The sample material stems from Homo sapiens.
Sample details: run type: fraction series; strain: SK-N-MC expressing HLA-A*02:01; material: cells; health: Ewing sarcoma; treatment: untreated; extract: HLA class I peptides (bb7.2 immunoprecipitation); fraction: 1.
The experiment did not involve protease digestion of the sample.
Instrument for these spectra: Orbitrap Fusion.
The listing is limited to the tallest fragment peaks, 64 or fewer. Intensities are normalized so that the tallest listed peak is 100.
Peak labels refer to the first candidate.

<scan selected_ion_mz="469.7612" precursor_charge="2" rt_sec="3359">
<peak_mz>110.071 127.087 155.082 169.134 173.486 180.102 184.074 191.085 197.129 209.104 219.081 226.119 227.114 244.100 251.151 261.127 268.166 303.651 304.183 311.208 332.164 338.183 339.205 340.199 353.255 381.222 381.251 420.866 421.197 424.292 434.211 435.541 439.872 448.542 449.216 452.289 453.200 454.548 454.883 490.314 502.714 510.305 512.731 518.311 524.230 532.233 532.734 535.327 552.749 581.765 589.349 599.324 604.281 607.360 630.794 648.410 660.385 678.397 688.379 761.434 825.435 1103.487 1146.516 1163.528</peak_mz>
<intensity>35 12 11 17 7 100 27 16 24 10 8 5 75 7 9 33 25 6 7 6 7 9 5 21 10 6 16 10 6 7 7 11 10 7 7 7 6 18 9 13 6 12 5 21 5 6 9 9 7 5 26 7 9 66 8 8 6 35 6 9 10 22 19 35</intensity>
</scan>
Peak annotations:
- y2 +HA, 227.114
- y3 +L, 340.199
- y5 +GL, 510.305
- y6 +P, 607.360
- y6 2+, 304.183
- y7 +A, 678.397
- y8 +M(ox), 825.435
- b2 +IM(ox), 261.127
- b3 +A, 332.164
- b6 +PGL, 599.324
- y2-H2O, 209.104
- y8-CH4SO, 761.434
- b2-CH4SO, 197.129
- b3-CH4SO, 268.166
- b6-CH4SO, 535.327
- b7-CH4SO, 648.410
- internal-APG, 226.119
- internal-APGL, 339.205
- internal-PGLL, 381.251
- internal-PGLLH, 518.311
- immonium H, 110.071
Rank 1: IM(ox)APGLLHA
Certainty: 99%
Chemical formula: C42H71N11O11S; Cleavages seen: 6 of 8; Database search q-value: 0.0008; Taxon: Homo sapiens; Precursor neutral mass: 937.508 Da; Stretches of unproven order: G5-L6, H8-A9